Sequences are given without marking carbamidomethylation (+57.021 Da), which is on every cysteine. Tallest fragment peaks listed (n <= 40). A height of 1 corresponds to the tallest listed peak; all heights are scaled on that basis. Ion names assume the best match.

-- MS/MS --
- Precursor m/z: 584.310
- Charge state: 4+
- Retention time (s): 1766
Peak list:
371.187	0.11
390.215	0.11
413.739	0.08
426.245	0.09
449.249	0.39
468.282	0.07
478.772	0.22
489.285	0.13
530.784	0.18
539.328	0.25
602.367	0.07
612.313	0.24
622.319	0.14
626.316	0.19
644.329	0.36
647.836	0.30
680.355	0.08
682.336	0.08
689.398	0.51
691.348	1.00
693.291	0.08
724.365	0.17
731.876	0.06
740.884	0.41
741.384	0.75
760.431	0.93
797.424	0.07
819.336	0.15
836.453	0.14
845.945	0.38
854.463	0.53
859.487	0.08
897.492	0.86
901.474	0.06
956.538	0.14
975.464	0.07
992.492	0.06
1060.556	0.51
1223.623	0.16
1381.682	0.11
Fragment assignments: y3 +SQR 390.22; y4 +V 489.29; y5 +I 602.37; y6 +S 689.40; y7 +A 760.43; y8 +H 897.49; y8²⁺ 449.25; y9 +Y 1060.56; y9²⁺ 530.78; y10 +Y 1223.62; y10²⁺ 612.31; y11²⁺ +A 647.84; y12 +S 1381.68; y12²⁺ 691.35; y13²⁺ +V 740.88; y14²⁺ +I 797.42; y15²⁺ +P 845.95; b6 644.33; b7 +P 741.38; b7²⁺ 371.19; b8 +I 854.46; y12-H2O²⁺ 682.34; y13-H2O²⁺ 731.88; y16-H2O²⁺ 901.47; b6-H2O 626.32; b7-NH3 724.37; b8-H2O 836.45; int. KEPI 468.28
Potential peptides:
* SDIAKEPIVSAYYHASIVSQR - 0.99
Formula: C104H164N28O33
Backbone bonds with an ion: 13 of 20
Measured neutral mass: 2333.211 Da
Residues the ladder does not order: S1-E6, S19-R21

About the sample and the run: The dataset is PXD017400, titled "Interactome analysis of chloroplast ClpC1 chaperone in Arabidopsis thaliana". Sample source (organism): Arabidopsis thaliana. Experimental condition: material: rosette leaf, StrepTactin affinity eluate. Digested with trypsin. Instrument = Q Exactive.